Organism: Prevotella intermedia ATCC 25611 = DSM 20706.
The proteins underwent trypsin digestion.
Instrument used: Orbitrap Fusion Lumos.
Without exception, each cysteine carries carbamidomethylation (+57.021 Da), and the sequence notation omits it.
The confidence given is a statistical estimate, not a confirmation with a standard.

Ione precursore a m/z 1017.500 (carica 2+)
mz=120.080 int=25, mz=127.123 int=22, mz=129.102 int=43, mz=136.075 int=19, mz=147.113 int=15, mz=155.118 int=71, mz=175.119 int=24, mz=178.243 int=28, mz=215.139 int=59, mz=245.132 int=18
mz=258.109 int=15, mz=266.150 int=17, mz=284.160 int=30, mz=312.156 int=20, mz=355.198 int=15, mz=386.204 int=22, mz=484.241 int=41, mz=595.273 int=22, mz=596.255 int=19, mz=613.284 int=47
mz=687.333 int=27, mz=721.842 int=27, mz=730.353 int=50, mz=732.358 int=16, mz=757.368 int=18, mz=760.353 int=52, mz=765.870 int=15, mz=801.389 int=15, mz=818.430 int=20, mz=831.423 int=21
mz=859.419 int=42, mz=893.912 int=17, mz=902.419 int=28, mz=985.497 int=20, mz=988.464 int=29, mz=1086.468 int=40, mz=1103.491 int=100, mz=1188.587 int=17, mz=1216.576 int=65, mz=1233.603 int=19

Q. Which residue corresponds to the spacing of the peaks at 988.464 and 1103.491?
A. The match is aspartate (D): gap 115.027, residue mass 115.027.

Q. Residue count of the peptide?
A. It has 18 residues.

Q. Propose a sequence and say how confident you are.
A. [+26.0157]-KEAEEFVEDIKDAASDVL [0.85]; anything else [0.15]

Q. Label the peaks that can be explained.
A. 120.080 (immonium F) | 127.123 (a1) | 155.118 (b1) | 258.109 (int DAA) | 266.150 (b2-H2O) | 284.160 (b2) | 355.198 (b3) | 386.204 (int KDAA) | 484.241 (b4) | 595.273 (b5-H2O) | 596.255 (b5-NH3) | 613.284 (b5) | 721.842 (b12-NH3++) | 730.353 (b12++) | 732.358 (a6) | 760.353 (b6) | 765.870 (b13++) | 801.389 (b14++) | 818.430 (y8) | 831.423 (a7) | 859.419 (b7) | 893.912 (b16-NH3++) | 902.419 (b16++) | 988.464 (b8) | 1086.468 (b9-NH3) | 1103.491 (b9) | 1188.587 (a10) | 1216.576 (b10)

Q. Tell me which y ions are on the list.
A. y8.